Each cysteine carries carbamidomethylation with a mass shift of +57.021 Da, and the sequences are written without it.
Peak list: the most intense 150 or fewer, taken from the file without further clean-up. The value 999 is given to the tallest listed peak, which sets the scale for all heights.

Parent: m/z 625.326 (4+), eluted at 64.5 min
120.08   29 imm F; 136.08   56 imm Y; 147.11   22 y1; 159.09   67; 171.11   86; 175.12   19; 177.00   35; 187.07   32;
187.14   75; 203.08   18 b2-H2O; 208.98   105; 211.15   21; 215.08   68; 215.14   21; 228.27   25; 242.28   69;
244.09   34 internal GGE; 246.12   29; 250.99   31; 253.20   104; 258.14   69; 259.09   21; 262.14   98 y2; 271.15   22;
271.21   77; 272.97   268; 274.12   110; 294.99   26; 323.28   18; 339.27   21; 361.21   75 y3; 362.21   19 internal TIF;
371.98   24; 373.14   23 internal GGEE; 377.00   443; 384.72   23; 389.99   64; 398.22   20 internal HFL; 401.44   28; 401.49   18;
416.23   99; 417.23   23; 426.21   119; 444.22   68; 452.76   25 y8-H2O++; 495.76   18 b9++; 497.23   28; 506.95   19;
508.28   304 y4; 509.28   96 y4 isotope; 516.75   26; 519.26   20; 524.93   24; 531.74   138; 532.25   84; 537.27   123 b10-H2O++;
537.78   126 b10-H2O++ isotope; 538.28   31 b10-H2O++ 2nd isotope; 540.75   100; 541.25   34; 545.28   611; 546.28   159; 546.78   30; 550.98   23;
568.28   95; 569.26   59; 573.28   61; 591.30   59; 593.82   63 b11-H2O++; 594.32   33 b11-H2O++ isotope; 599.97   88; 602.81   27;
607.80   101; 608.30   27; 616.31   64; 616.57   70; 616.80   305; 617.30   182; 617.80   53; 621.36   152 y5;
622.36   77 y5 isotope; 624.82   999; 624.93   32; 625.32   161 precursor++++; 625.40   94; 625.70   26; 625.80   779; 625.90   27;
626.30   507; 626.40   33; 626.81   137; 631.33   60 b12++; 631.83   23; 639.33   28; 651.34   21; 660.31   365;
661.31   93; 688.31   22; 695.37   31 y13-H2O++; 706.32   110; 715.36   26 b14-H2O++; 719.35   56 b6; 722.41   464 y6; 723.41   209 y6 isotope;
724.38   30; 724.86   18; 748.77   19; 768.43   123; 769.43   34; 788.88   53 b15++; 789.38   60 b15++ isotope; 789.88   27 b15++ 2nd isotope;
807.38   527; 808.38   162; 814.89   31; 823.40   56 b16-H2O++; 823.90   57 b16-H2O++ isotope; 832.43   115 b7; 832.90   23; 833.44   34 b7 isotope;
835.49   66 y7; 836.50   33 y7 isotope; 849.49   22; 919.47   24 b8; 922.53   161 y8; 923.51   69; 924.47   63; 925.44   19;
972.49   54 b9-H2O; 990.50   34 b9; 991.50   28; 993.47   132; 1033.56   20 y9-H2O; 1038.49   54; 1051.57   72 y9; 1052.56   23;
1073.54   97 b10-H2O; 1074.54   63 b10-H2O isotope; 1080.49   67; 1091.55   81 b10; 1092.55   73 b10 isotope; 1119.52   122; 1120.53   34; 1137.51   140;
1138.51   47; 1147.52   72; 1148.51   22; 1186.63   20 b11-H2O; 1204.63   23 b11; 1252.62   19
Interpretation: YGTHFLLSATLGGEESLTIFVDK
P(correct): 99%
PTMs: none; Intensity explained: 27%; Residues whose order the peaks leave open: Y1-L6, G13-E14
Probably co-isolated: LGSWFDPSWR, 2+, precursor 625.80. Ions: b2 (171.11); y1 (175.12); b3 (258.14); b4 (444.22); y4 (545.28); b5 (591.30); y5 (660.31); b6 (706.32); y6 (807.38); y8 (1080.49); y9 (1137.51)

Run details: The sample was obtained from Homo sapiens. Protease: trypsin. The fragments were produced by HCD.